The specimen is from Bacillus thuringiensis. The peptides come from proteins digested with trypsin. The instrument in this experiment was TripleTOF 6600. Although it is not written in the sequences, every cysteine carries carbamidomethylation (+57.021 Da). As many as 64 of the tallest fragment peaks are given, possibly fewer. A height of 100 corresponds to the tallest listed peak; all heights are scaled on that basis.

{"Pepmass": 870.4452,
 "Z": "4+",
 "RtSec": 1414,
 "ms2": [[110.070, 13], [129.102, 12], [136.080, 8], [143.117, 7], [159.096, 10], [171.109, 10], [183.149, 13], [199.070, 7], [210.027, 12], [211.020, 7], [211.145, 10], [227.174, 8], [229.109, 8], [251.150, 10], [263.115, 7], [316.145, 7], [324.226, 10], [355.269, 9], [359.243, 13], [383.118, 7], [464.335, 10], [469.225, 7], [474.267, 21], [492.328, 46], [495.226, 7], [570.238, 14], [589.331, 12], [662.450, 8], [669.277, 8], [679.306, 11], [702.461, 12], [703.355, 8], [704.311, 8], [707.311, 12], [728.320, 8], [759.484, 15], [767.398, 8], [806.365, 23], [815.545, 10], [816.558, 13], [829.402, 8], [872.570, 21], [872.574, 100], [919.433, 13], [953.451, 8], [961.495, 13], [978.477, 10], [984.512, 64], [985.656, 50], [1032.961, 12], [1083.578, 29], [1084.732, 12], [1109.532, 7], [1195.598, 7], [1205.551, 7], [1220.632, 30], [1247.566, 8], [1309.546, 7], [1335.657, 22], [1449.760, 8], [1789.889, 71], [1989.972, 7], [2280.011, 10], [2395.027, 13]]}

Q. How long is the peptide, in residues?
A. Number of residues: 31.

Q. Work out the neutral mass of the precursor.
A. Using (m/z − 1.00728) × 4, the mass is 3477.752 Da.

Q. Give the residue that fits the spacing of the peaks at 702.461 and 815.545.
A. gap=113.084; residue=leucine or isoleucine (L/I); residue mass=113.084

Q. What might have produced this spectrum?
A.
1. KLHIPIIGIVDTNCDPDEIDHVIPANDDAIR (99%)

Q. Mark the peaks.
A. {"y3": 359.243, "y4": 474.267, "y9": 984.512, "y10": 1083.578, "y11": 1220.632, "y12": 1335.657, "y16": 1789.889, "y18++": 1032.961, "y20": 2280.011, "y21": 2395.027, "y22++": 1247.566, "b4": 492.328, "b6": 702.461, "b7": 815.545, "b8": 872.574, "b9": 985.656, "b10": 1084.732, "a4": 464.335, "int IP-CO": 183.149, "int IP": 211.145, "int II": 227.174, "int LH": 251.150, "int IPI": 324.226, "int PDEID": 570.238, "imm(H)": 110.070}

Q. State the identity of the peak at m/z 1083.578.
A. m/z 1083.578 = y10; the last 10 residues (VIPANDDAIR), charge 1+.

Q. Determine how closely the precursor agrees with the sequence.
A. Computed m/z 870.4463, giving -1.3 ppm error.

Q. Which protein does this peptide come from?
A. Small ribosomal subunit protein uS2 (rpsB, Q6HEY8), residues 178 to 208.

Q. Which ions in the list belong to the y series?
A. y3, y4, y9, y10, y11, y12, y16, y18, y20, y21 and y22.